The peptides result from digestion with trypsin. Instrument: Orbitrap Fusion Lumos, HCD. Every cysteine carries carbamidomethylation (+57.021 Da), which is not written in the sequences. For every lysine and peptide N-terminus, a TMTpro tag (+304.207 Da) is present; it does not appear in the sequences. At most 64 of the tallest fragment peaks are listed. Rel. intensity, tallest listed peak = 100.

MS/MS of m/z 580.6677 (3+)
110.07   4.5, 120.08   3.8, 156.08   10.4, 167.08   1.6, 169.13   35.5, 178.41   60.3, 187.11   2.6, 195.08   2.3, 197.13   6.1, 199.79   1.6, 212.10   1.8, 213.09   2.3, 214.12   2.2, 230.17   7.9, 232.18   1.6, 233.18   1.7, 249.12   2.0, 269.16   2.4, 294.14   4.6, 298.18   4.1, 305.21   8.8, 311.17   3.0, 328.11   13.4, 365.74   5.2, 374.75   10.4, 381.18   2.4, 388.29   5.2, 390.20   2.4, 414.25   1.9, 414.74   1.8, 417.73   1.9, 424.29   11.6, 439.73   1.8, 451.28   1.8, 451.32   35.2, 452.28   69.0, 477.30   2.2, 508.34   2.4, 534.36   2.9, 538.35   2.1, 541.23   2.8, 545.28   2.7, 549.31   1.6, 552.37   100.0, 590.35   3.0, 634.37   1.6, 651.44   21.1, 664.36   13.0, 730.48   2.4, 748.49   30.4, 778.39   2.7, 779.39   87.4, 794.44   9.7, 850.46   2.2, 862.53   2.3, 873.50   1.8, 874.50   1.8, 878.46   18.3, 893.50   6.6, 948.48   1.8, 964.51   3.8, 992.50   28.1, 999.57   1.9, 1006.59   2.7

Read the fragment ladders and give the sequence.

The precursor at m/z 580.6677, charge 3+, has a neutral mass of 1738.981 Da.

y ladder, starting at 19.018 for water plus a proton, read from the C-terminus:
y1 451.32: +432.30 = K(+304.21)
y2 552.37: +101.05 = T
y3 651.44: +99.07 = V
y4 748.49: +97.05 = P
y5 862.53: +114.04 = N
From the end of the y ladder to the whole peptide (MH+): 877.46 = a gap that this step does not resolve

The b series is read from the N-terminus and starts from a proton (1.007):
b1 452.28: +451.27 = F with the terminal +304.21
b3 664.36: +212.08 = a gap, perhaps D + P
b4 779.39: +115.03 = D
b5 878.46: +99.07 = V
b6 992.50: +114.04 = N

Together the steps give F(212.08 Da)DVNPVTK, with each open stretch written as its mass.

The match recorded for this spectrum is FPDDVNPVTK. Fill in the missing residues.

PD weighs 212.080, for the gap of 212.08.
Its calculated mass is 1738.975 Da, and the precursor gives 1738.981.

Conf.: 99%
Identified fragments: 552.37 is y2+, 779.39 is b4+, 452.28 is b1+, 169.13 is internal-PV-CO, 451.32 is y1+, 748.49 is y4+, 992.50 is b6+, 651.44 is y3+, 878.46 is b5+, 328.11 is internal-PDD, 664.36 is b3+, 424.29 is a1+, 374.75 is y4++, 305.21 is tag ion, 197.13 is internal-PV, 365.74 is y4-H2O++, 298.18 is internal-PVT, 120.08 is imm. F, 964.51 is a6+, 311.17 is internal-VNP, 534.36 is y2-H2O+, 541.23 is internal-PDDVN, 730.48 is y4-H2O+, 862.53 is y5+, 213.09 is internal-PD, 850.46 is a5+, 214.12 is internal-VN, 212.10 is internal-NP